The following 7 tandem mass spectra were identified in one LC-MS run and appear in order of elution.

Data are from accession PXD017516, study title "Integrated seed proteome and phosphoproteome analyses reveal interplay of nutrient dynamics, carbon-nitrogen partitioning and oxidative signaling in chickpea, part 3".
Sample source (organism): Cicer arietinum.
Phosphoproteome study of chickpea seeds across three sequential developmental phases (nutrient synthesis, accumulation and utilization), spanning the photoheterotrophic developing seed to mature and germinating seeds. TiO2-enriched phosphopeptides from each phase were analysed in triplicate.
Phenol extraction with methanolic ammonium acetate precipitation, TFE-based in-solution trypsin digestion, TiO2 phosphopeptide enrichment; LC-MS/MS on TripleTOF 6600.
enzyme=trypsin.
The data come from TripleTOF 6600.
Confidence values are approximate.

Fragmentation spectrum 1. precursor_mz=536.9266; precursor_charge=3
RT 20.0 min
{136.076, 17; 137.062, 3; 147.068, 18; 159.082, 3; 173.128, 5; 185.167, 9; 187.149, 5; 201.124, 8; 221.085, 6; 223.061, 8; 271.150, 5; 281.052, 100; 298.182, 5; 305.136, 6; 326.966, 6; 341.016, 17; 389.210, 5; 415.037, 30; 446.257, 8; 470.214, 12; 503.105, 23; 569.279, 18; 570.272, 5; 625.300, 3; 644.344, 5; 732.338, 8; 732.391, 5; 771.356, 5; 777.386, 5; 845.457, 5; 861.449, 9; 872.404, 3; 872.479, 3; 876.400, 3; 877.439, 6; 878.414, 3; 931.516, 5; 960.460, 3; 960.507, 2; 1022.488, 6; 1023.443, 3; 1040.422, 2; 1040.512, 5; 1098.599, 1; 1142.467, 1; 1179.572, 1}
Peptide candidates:
1) HANFVYTDNTPTTK	90%
Elemental formula: C71H105N19O24
Mass error: -0.0 ppm
Backbone bonds with an ion: 4 of 13
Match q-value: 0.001
Source protein: Asparagine synthetase [glutamine-hydrolyzing] (LOC101493653, A0A1S2YBL4)
Observed mass: 1607.758 Da
Residues the ladder does not order: H1-F4, T7-T10, P11-K14
Fragment assignments:
{136.076, 17 "Y immonium"; 137.062, 3 "?"; 147.068, 18 "?"; 159.082, 3 "?"; 173.128, 5 "?"; 185.167, 9 "?"; 187.149, 5 "?"; 201.124, 8 "?"; 221.085, 6 "?"; 223.061, 8 "?"; 271.150, 5 "?"; 281.052, 100 "?"; 298.182, 5 "?"; 305.136, 6 "b3-H2O"; 326.966, 6 "?"; 341.016, 17 "?"; 389.210, 5 "?"; 415.037, 30 "?"; 446.257, 8 "y4"; 470.214, 12 "b4"; 503.105, 23 "?"; 569.279, 18 "b5"; 570.272, 5 "y10 2+"; 625.300, 3 "?"; 644.344, 5 "?"; 732.338, 8 "b6"; 732.391, 5 "?"; 771.356, 5 "?"; 777.386, 5 "?"; 845.457, 5 "?"; 861.449, 9 "?"; 872.404, 3 "?"; 872.479, 3 "?"; 876.400, 3 "?"; 877.439, 6 "y8"; 878.414, 3 "?"; 931.516, 5 "?"; 960.460, 3 "?"; 960.507, 2 "?"; 1022.488, 6 "y9-H2O"; 1023.443, 3 "y9-NH3"; 1040.422, 2 "?"; 1040.512, 5 "?"; 1098.599, 1 "?"; 1142.467, 1 "?"; 1179.572, 1 "?"}

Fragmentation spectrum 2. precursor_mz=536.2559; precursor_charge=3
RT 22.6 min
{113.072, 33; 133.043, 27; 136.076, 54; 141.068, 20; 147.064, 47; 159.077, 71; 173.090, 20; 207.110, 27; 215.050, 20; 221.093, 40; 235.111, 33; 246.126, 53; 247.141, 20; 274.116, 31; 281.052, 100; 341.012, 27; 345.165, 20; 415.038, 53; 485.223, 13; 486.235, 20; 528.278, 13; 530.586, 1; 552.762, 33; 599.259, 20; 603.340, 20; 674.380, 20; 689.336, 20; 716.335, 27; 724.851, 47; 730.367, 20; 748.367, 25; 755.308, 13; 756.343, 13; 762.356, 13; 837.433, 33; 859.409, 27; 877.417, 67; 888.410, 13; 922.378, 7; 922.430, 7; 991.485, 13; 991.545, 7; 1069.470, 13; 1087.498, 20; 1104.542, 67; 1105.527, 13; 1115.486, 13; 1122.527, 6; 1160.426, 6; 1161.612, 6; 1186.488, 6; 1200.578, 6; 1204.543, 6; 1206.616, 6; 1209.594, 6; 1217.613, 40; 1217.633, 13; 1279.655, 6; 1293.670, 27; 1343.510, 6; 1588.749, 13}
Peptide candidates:
1) GTAC[+57.0215]INLEEYHTAK	90%
Elemental formula: C68H107N19O24S
Mass error: +0.1 ppm
Backbone bonds with an ion: 6 of 13
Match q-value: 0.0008
Source protein: Protein SGT1 homolog (LOC101489485, A0A1S2YXL2)
Observed mass: 1605.746 Da
Residues the ladder does not order: G1-T2, N6-L7, E9-K14
Fragment assignments:
{113.072, 33 "?"; 133.043, 27 "C(cam) immonium"; 136.076, 54 "Y immonium"; 141.068, 20 "b2-H2O"; 147.064, 47 "?"; 159.077, 71 "b2"; 173.090, 20 "?"; 207.110, 27 "?"; 215.050, 20 "?"; 221.093, 40 "?"; 235.111, 33 "?"; 246.126, 53 "?"; 247.141, 20 "?"; 274.116, 31 "?"; 281.052, 100 "?"; 341.012, 27 "?"; 345.165, 20 "internal AC[+57.0215]I"; 415.038, 53 "?"; 485.223, 13 "b5-H2O"; 486.235, 20 "?"; 528.278, 13 "?"; 530.586, 1 "precursor-NH3 3+"; 552.762, 33 "y9 2+"; 599.259, 20 "b6-H2O"; 603.340, 20 "?"; 674.380, 20 "?"; 689.336, 20 "y11 2+"; 716.335, 27 "y12-NH3 2+"; 724.851, 47 "y12 2+"; 730.367, 20 "b7"; 748.367, 25 "y6"; 755.308, 13 "?"; 756.343, 13 "?"; 762.356, 13 "?"; 837.433, 33 "?"; 859.409, 27 "b8"; 877.417, 67 "y7"; 888.410, 13 "?"; 922.378, 7 "?"; 922.430, 7 "?"; 991.485, 13 "?"; 991.545, 7 "?"; 1069.470, 13 "?"; 1087.498, 20 "y9-NH3"; 1104.542, 67 "y9"; 1105.527, 13 "?"; 1115.486, 13 "?"; 1122.527, 6 "?"; 1160.426, 6 "?"; 1161.612, 6 "?"; 1186.488, 6 "?"; 1200.578, 6 "y10-NH3"; 1204.543, 6 "?"; 1206.616, 6 "?"; 1209.594, 6 "?"; 1217.613, 40 "y10"; 1217.633, 13 "?"; 1279.655, 6 "?"; 1293.670, 27 "?"; 1343.510, 6 "?"; 1588.749, 13 "?"}

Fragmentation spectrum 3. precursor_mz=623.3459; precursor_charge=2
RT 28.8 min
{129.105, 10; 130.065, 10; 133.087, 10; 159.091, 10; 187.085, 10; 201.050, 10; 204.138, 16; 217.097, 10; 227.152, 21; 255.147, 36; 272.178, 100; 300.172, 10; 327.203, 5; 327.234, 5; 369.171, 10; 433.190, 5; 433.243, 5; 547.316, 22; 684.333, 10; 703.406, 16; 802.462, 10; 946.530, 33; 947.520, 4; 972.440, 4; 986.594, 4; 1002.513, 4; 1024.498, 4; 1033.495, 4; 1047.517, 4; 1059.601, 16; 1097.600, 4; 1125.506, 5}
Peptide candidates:
1) WISGVGVETIGK	99%
Elemental formula: C57H92N14O17
Mass error: +0.6 ppm
Backbone bonds with an ion: 6 of 11
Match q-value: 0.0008
Source protein: Ribulose bisphosphate carboxylase/oxygenase activase, chloroplastic (LOC101512000, A0A1S2YDB4)
Observed mass: 1244.677 Da
Residues the ladder does not order: S3-G4, G6-V7, E8-I10, G11-K12
Fragment assignments:
{129.105, 10 "y1-H2O"; 130.065, 10 "?"; 133.087, 10 "?"; 159.091, 10 "W immonium"; 187.085, 10 "?"; 201.050, 10 "?"; 204.138, 16 "y2"; 217.097, 10 "?"; 227.152, 21 "?"; 255.147, 36 "?"; 272.178, 100 "a2"; 300.172, 10 "b2"; 327.203, 5 "?"; 327.234, 5 "?"; 369.171, 10 "?"; 433.190, 5 "?"; 433.243, 5 "?"; 547.316, 22 "y5"; 684.333, 10 "?"; 703.406, 16 "y7"; 802.462, 10 "y8"; 946.530, 33 "y10"; 947.520, 4 "?"; 972.440, 4 "?"; 986.594, 4 "?"; 1002.513, 4 "?"; 1024.498, 4 "?"; 1033.495, 4 "?"; 1047.517, 4 "?"; 1059.601, 16 "y11"; 1097.600, 4 "?"; 1125.506, 5 "?"}

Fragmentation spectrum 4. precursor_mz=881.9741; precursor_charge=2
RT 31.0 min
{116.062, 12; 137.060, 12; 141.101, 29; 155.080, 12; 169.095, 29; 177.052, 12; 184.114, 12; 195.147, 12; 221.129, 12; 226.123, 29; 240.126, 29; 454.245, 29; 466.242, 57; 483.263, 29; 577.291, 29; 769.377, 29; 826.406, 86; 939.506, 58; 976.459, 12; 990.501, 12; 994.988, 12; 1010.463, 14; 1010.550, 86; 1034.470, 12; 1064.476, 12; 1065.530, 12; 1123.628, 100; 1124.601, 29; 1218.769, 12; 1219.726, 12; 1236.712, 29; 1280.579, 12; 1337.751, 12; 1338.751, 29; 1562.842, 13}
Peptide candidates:
1) AEGPATILAIGTANPPNR	90%
Elemental formula: C76H127N23O25
Mass error: -2.1 ppm
Backbone bonds with an ion: 8 of 17
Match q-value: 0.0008
Observed mass: 1761.934 Da
Residues the ladder does not order: A1-E2, G3-A5, G11-N14, P15-R18
Fragment assignments:
{116.062, 12 "?"; 137.060, 12 "?"; 141.101, 29 "?"; 155.080, 12 "internal GP"; 169.095, 29 "?"; 177.052, 12 "?"; 184.114, 12 "?"; 195.147, 12 "?"; 221.129, 12 "?"; 226.123, 29 "?"; 240.126, 29 "?"; 454.245, 29 "?"; 466.242, 57 "y4-NH3"; 483.263, 29 "y4"; 577.291, 29 "?"; 769.377, 29 "?"; 826.406, 86 "y8"; 939.506, 58 "y9"; 976.459, 12 "?"; 990.501, 12 "?"; 994.988, 12 "?"; 1010.463, 14 "?"; 1010.550, 86 "y10"; 1034.470, 12 "?"; 1064.476, 12 "?"; 1065.530, 12 "?"; 1123.628, 100 "y11"; 1124.601, 29 "?"; 1218.769, 12 "?"; 1219.726, 12 "?"; 1236.712, 29 "y12"; 1280.579, 12 "?"; 1337.751, 12 "y13"; 1338.751, 29 "?"; 1562.842, 13 "y16"}

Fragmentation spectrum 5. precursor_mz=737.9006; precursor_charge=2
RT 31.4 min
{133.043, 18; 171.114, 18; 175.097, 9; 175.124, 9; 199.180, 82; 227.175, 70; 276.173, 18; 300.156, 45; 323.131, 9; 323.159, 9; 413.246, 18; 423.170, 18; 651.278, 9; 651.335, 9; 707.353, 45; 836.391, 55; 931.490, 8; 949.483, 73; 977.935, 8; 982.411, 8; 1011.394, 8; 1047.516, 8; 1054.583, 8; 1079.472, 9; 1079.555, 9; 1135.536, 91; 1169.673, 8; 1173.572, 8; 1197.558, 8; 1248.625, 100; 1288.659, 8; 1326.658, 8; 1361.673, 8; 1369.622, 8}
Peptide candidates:
1) ILLGEIEGTC[+57.0215]ITR	90%
Elemental formula: C63H111N17O21S
Mass error: +0.4 ppm
Backbone bonds with an ion: 5 of 12
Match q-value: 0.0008
Source protein: DNA-directed RNA polymerase subunit alpha (rpoA, B5LMQ5)
Observed mass: 1473.787 Da
Residues the ladder does not order: G4-E5, G8-R13
Fragment assignments:
{133.043, 18 "C(cam) immonium"; 171.114, 18 "internal LG"; 175.097, 9 "?"; 175.124, 9 "?"; 199.180, 82 "a2"; 227.175, 70 "b2"; 276.173, 18 "?"; 300.156, 45 "internal LGE"; 323.131, 9 "?"; 323.159, 9 "?"; 413.246, 18 "?"; 423.170, 18 "?"; 651.278, 9 "?"; 651.335, 9 "?"; 707.353, 45 "y6"; 836.391, 55 "y7"; 931.490, 8 "?"; 949.483, 73 "y8"; 977.935, 8 "?"; 982.411, 8 "?"; 1011.394, 8 "?"; 1047.516, 8 "?"; 1054.583, 8 "?"; 1079.472, 9 "?"; 1079.555, 9 "?"; 1135.536, 91 "y10"; 1169.673, 8 "?"; 1173.572, 8 "?"; 1197.558, 8 "?"; 1248.625, 100 "y11"; 1288.659, 8 "?"; 1326.658, 8 "?"; 1361.673, 8 "?"; 1369.622, 8 "?"}

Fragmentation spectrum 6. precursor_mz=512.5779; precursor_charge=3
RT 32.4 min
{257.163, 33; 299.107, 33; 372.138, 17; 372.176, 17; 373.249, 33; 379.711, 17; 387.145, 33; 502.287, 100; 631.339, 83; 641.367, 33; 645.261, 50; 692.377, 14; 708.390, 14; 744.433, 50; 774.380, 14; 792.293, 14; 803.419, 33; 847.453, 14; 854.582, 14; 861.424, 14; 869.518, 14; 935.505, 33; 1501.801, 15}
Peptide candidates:
1) EEEQEFIEEVVR	90%
Elemental formula: C66H102N16O26
Mass error: -2.1 ppm
Backbone bonds with an ion: 3 of 11
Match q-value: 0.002
Source protein: Ribosome-binding factor PSRP1, chloroplastic (LOC101514278, A0A1S2YCD8)
Observed mass: 1534.712 Da
Residues the ladder does not order: E1-F6, V10-R12
Fragment assignments:
{257.163, 33 "y2-NH3"; 299.107, 33 "?"; 372.138, 17 "?"; 372.176, 17 "internal IEE"; 373.249, 33 "y3"; 379.711, 17 "?"; 387.145, 33 "?"; 502.287, 100 "?"; 631.339, 83 "y5"; 641.367, 33 "?"; 645.261, 50 "?"; 692.377, 14 "?"; 708.390, 14 "?"; 744.433, 50 "y6"; 774.380, 14 "?"; 792.293, 14 "b6"; 803.419, 33 "?"; 847.453, 14 "?"; 854.582, 14 "?"; 861.424, 14 "?"; 869.518, 14 "?"; 935.505, 33 "?"; 1501.801, 15 "?"}

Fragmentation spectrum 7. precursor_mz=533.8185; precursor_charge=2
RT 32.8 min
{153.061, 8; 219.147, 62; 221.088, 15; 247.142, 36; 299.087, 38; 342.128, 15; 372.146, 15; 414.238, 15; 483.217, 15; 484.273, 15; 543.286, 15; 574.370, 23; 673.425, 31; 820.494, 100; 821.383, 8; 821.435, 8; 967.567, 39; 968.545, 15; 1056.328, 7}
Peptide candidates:
1) VFFVNTVLK	90%
Elemental formula: C53H83N11O12
Mass error: +0.2 ppm
Backbone bonds with an ion: 3 of 8
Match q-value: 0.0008
Observed mass: 1065.622 Da
Residues the ladder does not order: V4-K9
Fragment assignments:
{153.061, 8 "?"; 219.147, 62 "a2"; 221.088, 15 "?"; 247.142, 36 "b2"; 299.087, 38 "?"; 342.128, 15 "?"; 372.146, 15 "?"; 414.238, 15 "internal VNTV"; 483.217, 15 "?"; 484.273, 15 "?"; 543.286, 15 "?"; 574.370, 23 "?"; 673.425, 31 "y6"; 820.494, 100 "y7"; 821.383, 8 "?"; 821.435, 8 "?"; 967.567, 39 "y8"; 968.545, 15 "?"; 1056.328, 7 "?"}